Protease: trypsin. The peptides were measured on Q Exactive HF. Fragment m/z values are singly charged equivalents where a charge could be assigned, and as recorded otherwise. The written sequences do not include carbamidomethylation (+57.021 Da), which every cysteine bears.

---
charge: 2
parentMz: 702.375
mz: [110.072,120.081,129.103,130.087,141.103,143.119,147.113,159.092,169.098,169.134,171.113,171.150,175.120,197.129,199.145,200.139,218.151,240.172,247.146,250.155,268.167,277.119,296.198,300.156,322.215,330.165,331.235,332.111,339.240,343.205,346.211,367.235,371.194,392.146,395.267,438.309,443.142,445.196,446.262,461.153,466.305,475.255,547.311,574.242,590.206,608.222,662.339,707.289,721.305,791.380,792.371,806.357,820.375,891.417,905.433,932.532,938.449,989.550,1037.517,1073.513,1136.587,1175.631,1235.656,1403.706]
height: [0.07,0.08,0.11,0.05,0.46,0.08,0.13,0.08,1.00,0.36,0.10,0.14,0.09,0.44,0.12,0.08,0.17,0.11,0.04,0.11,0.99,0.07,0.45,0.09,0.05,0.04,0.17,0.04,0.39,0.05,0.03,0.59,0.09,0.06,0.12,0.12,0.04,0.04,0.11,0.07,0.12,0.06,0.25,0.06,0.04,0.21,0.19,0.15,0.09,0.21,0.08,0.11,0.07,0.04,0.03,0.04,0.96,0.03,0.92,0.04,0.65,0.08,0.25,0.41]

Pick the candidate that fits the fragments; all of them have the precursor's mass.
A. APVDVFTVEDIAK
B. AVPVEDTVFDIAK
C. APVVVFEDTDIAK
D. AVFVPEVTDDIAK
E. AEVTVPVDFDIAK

Option C. Looking at matched b and y ions, we get 9 for A, 10 for B, 16 for C, 7 for D and 6 for E.

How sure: 0.99
Assignments: b2+ = 169.10, b3+ = 268.17, y8+ = 938.45, y9+ = 1037.52, y10+ = 1136.59, b4+ = 367.24, a2+ = 141.10, internal-PVV = 296.20, internal-PV = 197.13, a4+ = 339.24, internal-PV-CO = 169.13, y11+ = 1235.66, y5+ = 547.31, y7+ = 791.38, y6+ = 662.34, y3+ = 331.24, y2+ = 218.15, internal-VV-CO = 171.15, y1+ = 147.11, internal-VV = 199.15, a5+ = 438.31, internal-PVVV = 395.27, b5+ = 466.31, y1-H2O+ = 129.10, b3-H2O+ = 250.16, y4+ = 446.26, a3+ = 240.17, internal-DIA = 300.16, y2-H2O+ = 200.14, F immonium = 120.08, internal-EDTD = 461.15, internal-FE = 277.12, internal-FED = 392.15, internal-VVFE = 475.26, y1-NH3+ = 130.09, internal-DTD = 332.11, internal-TDI = 330.17, internal-VF = 247.15, b10+ = 1073.51, internal-DTDI = 445.20, internal-VVF = 346.21